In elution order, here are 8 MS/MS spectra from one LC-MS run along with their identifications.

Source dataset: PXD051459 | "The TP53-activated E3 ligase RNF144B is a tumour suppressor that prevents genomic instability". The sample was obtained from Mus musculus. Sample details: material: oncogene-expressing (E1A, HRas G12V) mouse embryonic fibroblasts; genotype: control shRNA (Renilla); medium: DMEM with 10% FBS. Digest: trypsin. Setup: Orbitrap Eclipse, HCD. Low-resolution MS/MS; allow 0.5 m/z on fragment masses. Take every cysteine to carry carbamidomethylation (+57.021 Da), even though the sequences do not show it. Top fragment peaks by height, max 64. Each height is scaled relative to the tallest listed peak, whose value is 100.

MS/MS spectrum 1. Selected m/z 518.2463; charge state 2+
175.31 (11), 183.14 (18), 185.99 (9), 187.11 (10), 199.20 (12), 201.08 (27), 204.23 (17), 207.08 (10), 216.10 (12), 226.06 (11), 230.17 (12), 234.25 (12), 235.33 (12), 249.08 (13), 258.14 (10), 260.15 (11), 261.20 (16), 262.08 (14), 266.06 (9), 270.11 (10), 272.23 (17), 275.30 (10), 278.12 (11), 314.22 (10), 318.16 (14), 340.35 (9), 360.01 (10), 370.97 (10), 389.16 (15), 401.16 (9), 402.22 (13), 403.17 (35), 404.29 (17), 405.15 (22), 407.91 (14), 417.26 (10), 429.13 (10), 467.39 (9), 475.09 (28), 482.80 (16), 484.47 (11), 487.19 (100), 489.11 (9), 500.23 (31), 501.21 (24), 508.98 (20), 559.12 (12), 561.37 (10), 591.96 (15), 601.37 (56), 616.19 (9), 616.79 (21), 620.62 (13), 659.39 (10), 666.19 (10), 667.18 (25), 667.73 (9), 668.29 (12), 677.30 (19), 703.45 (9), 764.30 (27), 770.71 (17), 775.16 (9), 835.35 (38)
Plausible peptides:
1. EAAYNPQSR, 0.99
Matched intensity: 26%
Backbone bonds with an ion: 5 of 8
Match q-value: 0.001
Identified fragments: 201.08 -> b2; 262.08 -> y2; 272.23 -> b3; 487.19 -> y4; 601.37 -> y5; 764.30 -> y6; 835.35 -> y7

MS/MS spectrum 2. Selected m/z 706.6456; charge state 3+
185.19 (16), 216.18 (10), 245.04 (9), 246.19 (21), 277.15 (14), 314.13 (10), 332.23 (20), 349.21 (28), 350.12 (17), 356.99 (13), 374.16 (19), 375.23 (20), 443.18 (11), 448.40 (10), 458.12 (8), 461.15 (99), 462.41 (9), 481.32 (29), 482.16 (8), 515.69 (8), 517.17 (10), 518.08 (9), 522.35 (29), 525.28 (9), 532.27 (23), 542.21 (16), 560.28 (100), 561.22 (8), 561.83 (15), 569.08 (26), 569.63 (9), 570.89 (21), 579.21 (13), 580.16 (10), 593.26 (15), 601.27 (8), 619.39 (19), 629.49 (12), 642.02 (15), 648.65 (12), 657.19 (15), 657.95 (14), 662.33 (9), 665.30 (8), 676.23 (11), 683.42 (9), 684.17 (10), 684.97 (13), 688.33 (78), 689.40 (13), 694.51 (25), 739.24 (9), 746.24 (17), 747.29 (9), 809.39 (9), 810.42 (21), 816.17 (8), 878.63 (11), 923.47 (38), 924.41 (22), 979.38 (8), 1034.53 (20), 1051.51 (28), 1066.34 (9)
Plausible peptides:
1. EPHAETVNTSQNDDMVSSR at M+1, 0.90
Matched intensity: 20%
Backbone bonds with an ion: 10 of 18
Identified fragments: 332.23 -> y3-NH3; 349.21 -> y3; 448.40 -> y4; 462.41 -> y8^2; 579.21 -> y5; 665.30 -> b6; 694.51 -> y6; 809.39 -> y7; 878.63 -> b8; 923.47 -> y8; 924.41 -> y8 M+1; 979.38 -> b9; 1051.51 -> y9

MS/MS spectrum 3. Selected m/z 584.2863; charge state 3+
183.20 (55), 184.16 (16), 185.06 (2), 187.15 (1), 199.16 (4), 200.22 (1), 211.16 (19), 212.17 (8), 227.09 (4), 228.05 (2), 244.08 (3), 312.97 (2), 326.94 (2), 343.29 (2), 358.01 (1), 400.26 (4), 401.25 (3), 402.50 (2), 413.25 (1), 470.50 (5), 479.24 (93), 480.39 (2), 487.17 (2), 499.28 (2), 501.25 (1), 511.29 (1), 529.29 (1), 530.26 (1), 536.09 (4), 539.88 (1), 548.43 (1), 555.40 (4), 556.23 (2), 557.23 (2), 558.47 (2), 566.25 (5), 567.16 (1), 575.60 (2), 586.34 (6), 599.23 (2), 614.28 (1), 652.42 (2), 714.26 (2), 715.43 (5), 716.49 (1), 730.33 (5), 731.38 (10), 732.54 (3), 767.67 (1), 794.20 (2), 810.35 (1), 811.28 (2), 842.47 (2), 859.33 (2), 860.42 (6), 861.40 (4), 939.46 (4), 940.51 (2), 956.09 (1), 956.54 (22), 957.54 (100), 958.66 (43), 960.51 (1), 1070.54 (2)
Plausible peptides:
1. LPENTPPCQQVDQPK, 0.99
Matched intensity: 21%
Backbone bonds with an ion: 5 of 14
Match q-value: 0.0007
Identified fragments: 183.20 -> a2; 211.16 -> b2; 227.09 -> y2-NH3; 555.40 -> b5; 556.23 -> b5 M+1; 586.34 -> y5; 652.42 -> b6; 714.26 -> y6; 731.38 -> b7-H2O; 732.54 -> b7-H2O M+1

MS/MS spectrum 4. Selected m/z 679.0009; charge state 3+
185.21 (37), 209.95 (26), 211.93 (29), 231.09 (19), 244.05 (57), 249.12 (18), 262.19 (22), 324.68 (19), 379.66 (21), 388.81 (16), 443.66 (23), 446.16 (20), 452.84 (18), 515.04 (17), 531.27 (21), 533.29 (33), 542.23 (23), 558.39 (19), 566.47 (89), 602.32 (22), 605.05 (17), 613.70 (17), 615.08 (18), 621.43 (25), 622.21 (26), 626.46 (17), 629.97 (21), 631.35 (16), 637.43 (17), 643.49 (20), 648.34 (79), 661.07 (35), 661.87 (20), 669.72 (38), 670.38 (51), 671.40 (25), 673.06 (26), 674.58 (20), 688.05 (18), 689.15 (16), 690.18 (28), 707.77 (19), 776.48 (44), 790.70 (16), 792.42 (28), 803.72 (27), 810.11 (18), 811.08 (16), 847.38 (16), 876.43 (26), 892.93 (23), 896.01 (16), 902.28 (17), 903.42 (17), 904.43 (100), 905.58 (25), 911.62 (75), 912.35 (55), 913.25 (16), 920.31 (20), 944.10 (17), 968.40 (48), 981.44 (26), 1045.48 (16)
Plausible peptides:
1. RTSSTDQQPNQSNFSLPK, 0.90
Matched intensity: 34%
Backbone bonds with an ion: 7 of 17
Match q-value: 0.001
Identified fragments: 244.05 -> y2; 324.68 -> b6^2; 388.81 -> b7^2; 452.84 -> b8^2; 533.29 -> b5; 558.39 -> b10^2; 566.47 -> y10^2; 622.21 -> b11^2; 648.34 -> b6; 673.06 -> precursor-H2O^3; 776.48 -> b7; 792.42 -> y7; 876.43 -> a8; 904.43 -> b8; 905.58 -> b8 M+1

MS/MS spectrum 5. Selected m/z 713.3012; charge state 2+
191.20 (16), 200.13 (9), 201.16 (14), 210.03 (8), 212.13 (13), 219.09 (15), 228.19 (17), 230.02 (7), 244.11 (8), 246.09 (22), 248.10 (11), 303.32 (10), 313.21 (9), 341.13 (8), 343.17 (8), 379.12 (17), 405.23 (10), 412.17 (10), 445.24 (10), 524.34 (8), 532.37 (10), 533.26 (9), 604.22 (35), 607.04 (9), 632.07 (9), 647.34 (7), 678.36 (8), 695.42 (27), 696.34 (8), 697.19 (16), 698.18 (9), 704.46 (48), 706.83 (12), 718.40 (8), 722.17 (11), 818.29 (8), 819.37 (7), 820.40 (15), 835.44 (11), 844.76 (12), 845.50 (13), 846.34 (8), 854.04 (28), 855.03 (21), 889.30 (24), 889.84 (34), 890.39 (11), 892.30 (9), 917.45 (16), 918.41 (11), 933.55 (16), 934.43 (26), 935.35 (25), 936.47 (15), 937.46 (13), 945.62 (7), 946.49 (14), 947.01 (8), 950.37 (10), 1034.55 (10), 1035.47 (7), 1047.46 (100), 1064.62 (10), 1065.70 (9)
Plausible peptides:
1. AFCPDLDSDNSGK, 0.99
Matched intensity: 32%
Backbone bonds with an ion: 6 of 12
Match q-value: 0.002
Identified fragments: 191.20 -> a2; 201.16 -> b2-H2O; 219.09 -> b2; 379.12 -> b3; 405.23 -> y4; 524.34 -> y10^2; 604.22 -> y11^2; 704.46 -> precursor-H2O^2; 722.17 -> y7; 818.29 -> y8-NH3; 835.44 -> y8; 950.37 -> y9; 1047.46 -> y10

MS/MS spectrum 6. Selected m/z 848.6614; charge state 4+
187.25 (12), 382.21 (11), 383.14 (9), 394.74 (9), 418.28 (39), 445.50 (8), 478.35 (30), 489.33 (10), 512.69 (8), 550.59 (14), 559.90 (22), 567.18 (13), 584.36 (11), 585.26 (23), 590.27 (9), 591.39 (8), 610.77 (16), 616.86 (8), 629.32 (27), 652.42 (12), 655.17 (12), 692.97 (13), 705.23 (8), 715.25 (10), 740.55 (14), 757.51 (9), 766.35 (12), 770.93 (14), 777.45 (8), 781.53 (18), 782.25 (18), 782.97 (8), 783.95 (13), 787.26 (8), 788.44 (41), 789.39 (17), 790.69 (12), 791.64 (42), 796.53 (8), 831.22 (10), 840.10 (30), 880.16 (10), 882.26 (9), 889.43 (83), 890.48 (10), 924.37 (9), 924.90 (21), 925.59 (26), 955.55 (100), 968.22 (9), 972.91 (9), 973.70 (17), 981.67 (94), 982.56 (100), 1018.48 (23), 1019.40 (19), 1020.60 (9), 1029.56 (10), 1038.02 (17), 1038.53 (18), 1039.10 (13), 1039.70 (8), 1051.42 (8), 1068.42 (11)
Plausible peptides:
1. EQFMENHHPGNSATPVANIISVETPTTAPSSK, 0.90
Matched intensity: 33%
Backbone bonds with an ion: 11 of 31
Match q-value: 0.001
Identified fragments: 394.74 -> y8^2; 418.28 -> y4; 445.50 -> y9^2; 489.33 -> y5; 590.27 -> y6; 616.86 -> b17^3; 705.23 -> b12^2; 740.55 -> b13^2; 788.44 -> y8; 789.39 -> y8 M+1; 889.43 -> y9; 890.48 -> y9 M+1; 924.90 -> b17^2; 981.67 -> b18^2; 1018.48 -> y10; 1038.02 -> b19^2

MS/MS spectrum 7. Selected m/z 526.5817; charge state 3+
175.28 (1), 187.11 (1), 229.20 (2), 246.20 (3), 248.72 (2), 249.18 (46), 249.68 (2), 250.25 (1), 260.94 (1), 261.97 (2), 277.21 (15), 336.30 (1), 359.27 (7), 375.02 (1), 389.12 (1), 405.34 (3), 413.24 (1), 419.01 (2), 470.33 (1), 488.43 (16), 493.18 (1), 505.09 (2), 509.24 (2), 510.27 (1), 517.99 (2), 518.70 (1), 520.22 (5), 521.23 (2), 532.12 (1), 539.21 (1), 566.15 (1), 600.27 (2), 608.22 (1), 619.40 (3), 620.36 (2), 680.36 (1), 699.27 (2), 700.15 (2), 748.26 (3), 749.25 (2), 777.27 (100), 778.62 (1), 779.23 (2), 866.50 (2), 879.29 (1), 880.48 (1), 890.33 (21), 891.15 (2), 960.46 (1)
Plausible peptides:
1. TPLQCVMEVDTER, 0.90
Matched intensity: 7%
Backbone bonds with an ion: 6 of 12
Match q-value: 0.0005
Identified fragments: 405.34 -> y3; 520.22 -> y4; 600.27 -> b5; 619.40 -> y5; 699.27 -> b6; 748.26 -> y6

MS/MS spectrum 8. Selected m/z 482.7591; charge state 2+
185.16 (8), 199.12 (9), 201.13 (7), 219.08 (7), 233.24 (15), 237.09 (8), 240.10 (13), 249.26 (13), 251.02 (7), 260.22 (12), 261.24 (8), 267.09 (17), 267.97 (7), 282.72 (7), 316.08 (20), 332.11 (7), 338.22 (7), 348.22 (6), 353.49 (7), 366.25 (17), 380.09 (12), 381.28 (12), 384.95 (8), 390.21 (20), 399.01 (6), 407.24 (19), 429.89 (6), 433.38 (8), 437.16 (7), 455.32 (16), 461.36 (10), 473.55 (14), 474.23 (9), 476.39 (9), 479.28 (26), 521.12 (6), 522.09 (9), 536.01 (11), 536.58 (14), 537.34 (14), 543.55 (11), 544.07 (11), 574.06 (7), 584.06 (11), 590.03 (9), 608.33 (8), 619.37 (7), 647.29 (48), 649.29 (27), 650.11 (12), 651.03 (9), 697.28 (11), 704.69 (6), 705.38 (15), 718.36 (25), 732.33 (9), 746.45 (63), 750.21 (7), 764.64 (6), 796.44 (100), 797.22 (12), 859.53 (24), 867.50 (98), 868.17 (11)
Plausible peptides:
1. [Gln->pyro-Glu]-QGVLEHVLS, 0.99
Matched intensity: 31%
Backbone bonds with an ion: 6 of 8
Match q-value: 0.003
Identified fragments: 201.13 -> y2-H2O; 240.10 -> a3; 251.02 -> b3-NH3; 381.28 -> b4; 399.01 -> y7^2; 455.32 -> y4; 619.37 -> a6; 647.29 -> b6; 746.45 -> b7; 796.44 -> y7; 859.53 -> b8